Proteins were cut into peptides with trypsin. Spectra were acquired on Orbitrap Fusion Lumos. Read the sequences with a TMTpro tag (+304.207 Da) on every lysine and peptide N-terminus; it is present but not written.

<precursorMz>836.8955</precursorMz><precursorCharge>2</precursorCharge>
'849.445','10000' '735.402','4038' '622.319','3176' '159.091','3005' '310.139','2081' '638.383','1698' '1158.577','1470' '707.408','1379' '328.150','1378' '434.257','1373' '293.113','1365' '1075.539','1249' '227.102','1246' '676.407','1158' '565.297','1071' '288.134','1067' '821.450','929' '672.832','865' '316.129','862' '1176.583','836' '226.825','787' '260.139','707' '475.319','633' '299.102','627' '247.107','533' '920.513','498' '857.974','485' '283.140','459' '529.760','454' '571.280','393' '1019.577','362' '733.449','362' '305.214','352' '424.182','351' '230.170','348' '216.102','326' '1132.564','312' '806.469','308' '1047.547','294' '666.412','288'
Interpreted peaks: b1+ 434.257, b2+ 565.297, b3+ 622.319, b4+ 735.402, b5+ 849.445, b7+ 1075.539, b8+ 1176.583, y2-H2O+ 293.113, b8-H2O+ 1158.577, a4+ 707.408, a5+ 821.450, a7+ 1047.547, int. PE 227.102, int. TW-CO 260.139, int. TW 288.134, int. PET-H2O 310.139, int. WE 316.129, int. PET 328.150, imm(W) 159.091, intact tag 305.214
Putative IDs:
* EMGINPETWEY: 99%
Chemical formula: C69[13C]7H110N14[15N]2O24S | Calculated mass: 1671.7775 Da | Precursor error: -0.6 ppm | Matched intensity: 77%